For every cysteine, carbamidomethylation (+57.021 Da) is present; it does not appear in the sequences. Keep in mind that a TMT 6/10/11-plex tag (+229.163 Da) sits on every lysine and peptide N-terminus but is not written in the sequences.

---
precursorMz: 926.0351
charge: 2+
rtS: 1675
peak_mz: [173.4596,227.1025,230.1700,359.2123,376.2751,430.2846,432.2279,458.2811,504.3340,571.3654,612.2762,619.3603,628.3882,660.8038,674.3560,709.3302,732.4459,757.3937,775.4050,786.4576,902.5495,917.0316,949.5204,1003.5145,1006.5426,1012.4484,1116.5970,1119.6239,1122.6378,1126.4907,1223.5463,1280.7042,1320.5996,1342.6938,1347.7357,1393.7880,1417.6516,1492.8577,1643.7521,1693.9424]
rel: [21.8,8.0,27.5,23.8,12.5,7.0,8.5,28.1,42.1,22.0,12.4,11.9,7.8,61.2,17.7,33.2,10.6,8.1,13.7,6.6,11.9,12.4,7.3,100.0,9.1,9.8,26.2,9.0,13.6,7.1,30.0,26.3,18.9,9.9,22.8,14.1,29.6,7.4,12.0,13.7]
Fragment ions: 376.28: y1 +K | 504.33: y2 +Q | 619.36: y3 +D | 732.45: y4 +L | 902.55: y6 +GI | 1122.64: y8 +GY | 1280.70: y10 +GT | 1393.79: y11 +I | 1492.86: y12 +V | 359.21: b1 +E | 458.28: b2 +V | 571.37: b3 +I | 628.39: b4 +G | 786.46: b6 +TG | 949.52: b7 +Y | 1006.54: b8 +G | 1119.62: b9 +I | 1347.74: b11 +LD | 430.28: a2 | 917.03: parent-H2O++ | 230.17: whole tag
Proposed sequence: EVIGTGYGILDQK (confidence 0.99)
Chemical formula: C78[13C]8H141N17[15N]2O25
Calculated mass: 1850.0555 Da
Error: +0.1 ppm
Explained intensity: 43%
Cleavages seen: 12 of 12
Protein match: Protein canopy homolog 3 (CNPY3, Q9BT09)
Location: 71-83
Protein's organism: Homo sapiens
Neutral mass: 1850.056 Da
Residues whose order the peaks leave open: none

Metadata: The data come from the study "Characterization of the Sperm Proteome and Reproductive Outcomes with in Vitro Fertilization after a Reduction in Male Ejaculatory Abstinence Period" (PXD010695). Source organism: Homo sapiens. The sample: material: sperm from semen; clinical group: normal. For digestion, trypsin was used. MS instrument: Orbitrap Fusion | fragmentation: HCD.